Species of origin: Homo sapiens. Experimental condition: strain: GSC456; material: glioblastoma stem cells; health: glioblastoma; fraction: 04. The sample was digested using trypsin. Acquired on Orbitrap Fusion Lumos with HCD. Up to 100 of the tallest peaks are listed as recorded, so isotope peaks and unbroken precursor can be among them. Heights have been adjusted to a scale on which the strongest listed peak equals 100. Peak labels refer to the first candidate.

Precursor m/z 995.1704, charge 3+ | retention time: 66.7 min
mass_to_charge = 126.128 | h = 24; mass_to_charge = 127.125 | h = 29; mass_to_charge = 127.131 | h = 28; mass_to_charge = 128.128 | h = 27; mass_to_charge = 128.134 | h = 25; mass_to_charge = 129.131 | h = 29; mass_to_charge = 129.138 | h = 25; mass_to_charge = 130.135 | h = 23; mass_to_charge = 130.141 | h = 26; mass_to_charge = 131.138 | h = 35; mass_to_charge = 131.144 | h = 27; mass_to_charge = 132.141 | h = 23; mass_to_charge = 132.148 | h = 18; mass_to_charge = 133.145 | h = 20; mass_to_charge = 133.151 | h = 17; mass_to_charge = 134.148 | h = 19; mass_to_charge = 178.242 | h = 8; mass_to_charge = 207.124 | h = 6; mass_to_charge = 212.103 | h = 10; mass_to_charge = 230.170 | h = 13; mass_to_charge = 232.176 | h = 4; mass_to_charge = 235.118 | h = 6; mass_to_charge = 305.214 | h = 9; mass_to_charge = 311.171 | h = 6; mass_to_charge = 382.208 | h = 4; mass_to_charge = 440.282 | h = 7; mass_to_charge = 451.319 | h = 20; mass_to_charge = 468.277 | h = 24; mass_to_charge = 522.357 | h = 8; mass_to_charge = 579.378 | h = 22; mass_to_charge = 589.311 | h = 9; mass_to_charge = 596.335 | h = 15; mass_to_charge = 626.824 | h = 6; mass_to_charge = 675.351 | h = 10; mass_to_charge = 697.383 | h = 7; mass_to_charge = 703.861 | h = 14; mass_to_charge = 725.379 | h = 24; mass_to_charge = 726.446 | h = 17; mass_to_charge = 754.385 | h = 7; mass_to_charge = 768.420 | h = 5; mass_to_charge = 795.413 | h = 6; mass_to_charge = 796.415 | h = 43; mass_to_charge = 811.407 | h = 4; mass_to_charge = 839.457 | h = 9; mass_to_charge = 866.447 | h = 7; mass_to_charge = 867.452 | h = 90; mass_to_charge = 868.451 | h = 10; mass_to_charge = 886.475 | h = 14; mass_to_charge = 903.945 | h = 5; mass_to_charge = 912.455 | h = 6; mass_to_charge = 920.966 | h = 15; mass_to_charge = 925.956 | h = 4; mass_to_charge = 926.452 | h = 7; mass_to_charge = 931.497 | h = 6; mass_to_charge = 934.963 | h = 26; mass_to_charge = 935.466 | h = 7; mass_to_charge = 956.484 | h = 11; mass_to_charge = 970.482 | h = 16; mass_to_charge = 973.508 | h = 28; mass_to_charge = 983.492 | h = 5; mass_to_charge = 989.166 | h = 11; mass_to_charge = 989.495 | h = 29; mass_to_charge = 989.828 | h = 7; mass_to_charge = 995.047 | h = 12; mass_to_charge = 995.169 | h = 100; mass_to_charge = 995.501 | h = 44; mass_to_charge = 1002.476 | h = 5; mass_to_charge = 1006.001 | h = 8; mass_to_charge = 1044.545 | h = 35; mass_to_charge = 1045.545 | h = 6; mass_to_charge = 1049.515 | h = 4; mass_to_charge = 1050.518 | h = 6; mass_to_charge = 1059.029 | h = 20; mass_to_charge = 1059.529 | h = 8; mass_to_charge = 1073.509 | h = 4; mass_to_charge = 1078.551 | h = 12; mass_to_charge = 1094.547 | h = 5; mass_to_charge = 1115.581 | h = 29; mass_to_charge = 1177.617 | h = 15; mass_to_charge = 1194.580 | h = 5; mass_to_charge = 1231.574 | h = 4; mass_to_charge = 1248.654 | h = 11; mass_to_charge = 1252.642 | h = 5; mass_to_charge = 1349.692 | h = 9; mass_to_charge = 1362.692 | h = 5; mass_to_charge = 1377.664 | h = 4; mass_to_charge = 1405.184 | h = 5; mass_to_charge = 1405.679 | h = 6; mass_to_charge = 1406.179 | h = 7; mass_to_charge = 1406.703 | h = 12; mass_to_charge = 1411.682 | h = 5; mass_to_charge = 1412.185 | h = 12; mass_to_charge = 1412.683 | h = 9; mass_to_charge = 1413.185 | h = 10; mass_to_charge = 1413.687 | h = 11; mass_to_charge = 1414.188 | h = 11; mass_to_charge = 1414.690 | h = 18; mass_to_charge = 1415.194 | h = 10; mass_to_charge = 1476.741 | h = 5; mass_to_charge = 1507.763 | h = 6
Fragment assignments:
tag reporter: 126.128
tag reporter: 127.125
tag reporter: 127.131
tag reporter: 128.128
tag reporter: 128.134
tag reporter: 129.131
tag reporter: 129.138
tag reporter: 130.135
tag reporter: 130.141
tag reporter: 131.138
tag reporter: 131.144
tag reporter: 132.141
tag reporter: 132.148
tag reporter: 133.145
tag reporter: 133.151
tag reporter: 134.148
internal-PH-CO: 207.124
internal-PN: 212.103
internal-PH: 235.118
intact tag: 305.214
internal-PNV: 311.171
internal-APNV: 382.208
a1: 440.282
y1: 451.319
b1: 468.277
y2: 522.357
y3: 579.378
b2: 596.335
y9++: 626.824
y10++: 675.351
a3: 697.383
y11++: 703.861
b3: 725.379
y4: 726.446
y12++: 754.385
a4: 768.420
b4: 796.415
y13++: 811.407
a5: 839.457
b5: 867.452
b5 M+1: 868.451
y5: 886.475
y15++: 903.945
b15-H2O++: 925.956
b15-NH3++: 926.452
b15++: 934.963
b15++ M+1: 935.466
y6-NH3: 956.484
b16++: 970.482
y6: 973.508
precursor-H2O+++: 989.166
precursor-NH3+++: 989.495
precursor-NH3+++ M+1: 989.828
precursor+++: 995.169
precursor+++ M+1: 995.501
b17++: 1006.001
y7: 1044.545
y7 M+1: 1045.545
b18++: 1049.515
y18-NH3++: 1050.518
y18++: 1059.029
y18++ M+1: 1059.529
b7: 1078.551
y19++: 1094.547
y8: 1115.581
b8: 1177.617
y21++: 1194.580
b21++: 1231.574
b9: 1248.654
y9: 1252.642
y10: 1349.692
b10: 1362.692
y11: 1406.703
b11: 1476.741
y12: 1507.763
Proposed peptides: {"[TMTpro]-YQEAAPNVANNTGPHAASC[Carbamidomethyl]FGAK[TMTpro]": 0.99}
Formula: C117[13C]14H201N33[15N]4O40S
Intensity explained: 86%
Bonds covered: 21 of 22
Neutral mass: 2982.489 Da
Residues the ladder does not order: P6-N7